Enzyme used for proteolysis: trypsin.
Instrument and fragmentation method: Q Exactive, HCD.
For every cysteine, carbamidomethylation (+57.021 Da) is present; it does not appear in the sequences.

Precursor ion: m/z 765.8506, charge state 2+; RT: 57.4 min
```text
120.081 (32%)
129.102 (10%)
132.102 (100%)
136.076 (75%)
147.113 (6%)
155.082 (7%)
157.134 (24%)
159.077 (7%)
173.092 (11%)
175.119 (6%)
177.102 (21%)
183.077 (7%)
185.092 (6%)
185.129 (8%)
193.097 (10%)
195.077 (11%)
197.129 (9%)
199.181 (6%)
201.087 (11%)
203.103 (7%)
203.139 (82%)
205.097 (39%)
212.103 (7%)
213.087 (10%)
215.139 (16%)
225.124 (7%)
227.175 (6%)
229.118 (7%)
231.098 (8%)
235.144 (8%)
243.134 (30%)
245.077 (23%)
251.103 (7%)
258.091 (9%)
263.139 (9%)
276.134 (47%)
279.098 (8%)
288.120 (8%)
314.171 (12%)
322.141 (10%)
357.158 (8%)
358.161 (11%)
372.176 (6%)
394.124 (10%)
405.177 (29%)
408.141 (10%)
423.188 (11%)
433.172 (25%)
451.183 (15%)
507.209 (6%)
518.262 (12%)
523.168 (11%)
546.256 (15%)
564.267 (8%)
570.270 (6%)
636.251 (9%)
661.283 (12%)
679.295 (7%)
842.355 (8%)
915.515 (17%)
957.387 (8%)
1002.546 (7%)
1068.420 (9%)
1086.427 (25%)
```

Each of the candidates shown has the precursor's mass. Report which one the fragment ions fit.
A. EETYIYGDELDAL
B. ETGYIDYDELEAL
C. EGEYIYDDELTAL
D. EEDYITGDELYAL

Option B, ETGYIDYDELEAL. Matched fragment ions of the b and y series: 2 for A, 10 for B, 2 for C and 2 for D.

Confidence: 0.99
What each peak is: 132.102 y1+; 203.139 y2+; 136.076 imm. Y; 243.134 int. EL; 1086.427 b9+; 433.172 b4-H2O+; 245.077 int. DE; 215.139 int. EL-CO; 546.256 b5-H2O+; 451.183 b4+; 314.171 y3-H2O+; 661.283 b6-H2O+; 358.161 int. DEL; 201.087 int. EA; 173.092 int. EA-CO; 523.168 int. DYDE; 423.188 a4+; 394.124 int. DYD; 213.087 b2-H2O+; 322.141 int. TGY; 408.141 int. YDE; 1068.420 b9-H2O+; 288.120 b3+; 842.355 b7+; 279.098 int. DY; 185.129 y2-H2O+; 564.267 b5+; 231.098 b2+; 957.387 b8+; 203.103 a2+; 229.118 int. ID; 225.124 int. EL-H2O; 679.295 b6+; 183.077 int. EA-H2O; 159.077 int. TG; 251.103 int. DY-CO; 507.209 int. IDYD; 372.176 int. ELE